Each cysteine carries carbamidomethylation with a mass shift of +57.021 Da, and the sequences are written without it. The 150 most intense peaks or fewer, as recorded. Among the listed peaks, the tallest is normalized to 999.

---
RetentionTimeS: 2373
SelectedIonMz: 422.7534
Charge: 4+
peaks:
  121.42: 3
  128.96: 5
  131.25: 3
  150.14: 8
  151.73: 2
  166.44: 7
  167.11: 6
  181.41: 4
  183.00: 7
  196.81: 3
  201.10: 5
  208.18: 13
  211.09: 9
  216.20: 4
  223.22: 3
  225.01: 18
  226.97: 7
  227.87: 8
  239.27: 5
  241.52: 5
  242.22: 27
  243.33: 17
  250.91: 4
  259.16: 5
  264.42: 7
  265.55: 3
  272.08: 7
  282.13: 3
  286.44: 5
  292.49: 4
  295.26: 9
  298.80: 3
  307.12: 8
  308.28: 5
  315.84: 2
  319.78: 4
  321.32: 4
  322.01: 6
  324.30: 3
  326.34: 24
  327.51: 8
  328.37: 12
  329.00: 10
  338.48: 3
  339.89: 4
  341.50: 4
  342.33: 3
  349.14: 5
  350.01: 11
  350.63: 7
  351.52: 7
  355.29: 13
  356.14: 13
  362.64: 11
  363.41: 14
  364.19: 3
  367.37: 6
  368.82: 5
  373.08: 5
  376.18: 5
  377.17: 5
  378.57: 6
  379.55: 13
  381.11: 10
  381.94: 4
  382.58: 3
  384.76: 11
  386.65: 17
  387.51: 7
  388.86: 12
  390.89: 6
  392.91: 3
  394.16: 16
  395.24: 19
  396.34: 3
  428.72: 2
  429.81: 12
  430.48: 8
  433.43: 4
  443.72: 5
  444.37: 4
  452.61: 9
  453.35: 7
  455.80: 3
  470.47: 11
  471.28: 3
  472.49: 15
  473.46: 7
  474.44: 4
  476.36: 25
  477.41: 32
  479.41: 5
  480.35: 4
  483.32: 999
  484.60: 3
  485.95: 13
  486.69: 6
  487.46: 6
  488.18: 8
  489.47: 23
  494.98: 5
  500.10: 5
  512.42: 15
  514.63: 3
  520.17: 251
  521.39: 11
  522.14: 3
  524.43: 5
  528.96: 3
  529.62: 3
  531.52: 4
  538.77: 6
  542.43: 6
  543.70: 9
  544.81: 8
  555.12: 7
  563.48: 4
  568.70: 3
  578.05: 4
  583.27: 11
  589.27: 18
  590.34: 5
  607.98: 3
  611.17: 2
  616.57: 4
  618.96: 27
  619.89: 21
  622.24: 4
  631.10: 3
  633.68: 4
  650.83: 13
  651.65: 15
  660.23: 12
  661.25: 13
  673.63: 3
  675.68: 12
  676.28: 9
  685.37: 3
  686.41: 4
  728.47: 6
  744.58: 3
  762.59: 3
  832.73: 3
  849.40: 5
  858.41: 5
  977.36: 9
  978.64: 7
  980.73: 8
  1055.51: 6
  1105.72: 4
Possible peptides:
#1 IQPLMKPYKLLSEK (prob. 0.99)
Chemical formula: C79H134N18O20S
Calculated mass: 1686.9742 Da
Error: +6.1 ppm
Backbone bonds with an ion: 4 of 13
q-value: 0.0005
Source protein: Ryanodine receptor 2 (Ryr2, E9Q401)
Species: Mus musculus
Annotated peaks: y(12) 3+ (483.32), b(2) (242.22), y(10) 2+ (618.96), y(4) (476.36), y(8) 2+ (489.47)

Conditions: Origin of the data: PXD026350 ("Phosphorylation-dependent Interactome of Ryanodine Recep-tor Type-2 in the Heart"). The sample derives from Mus musculus. Digestion protease: trypsin. The fragmentation method was CID, and the measurements were made on LTQ Orbitrap Discovery. Fragment masses are of low resolution, good to about 0.5 m/z.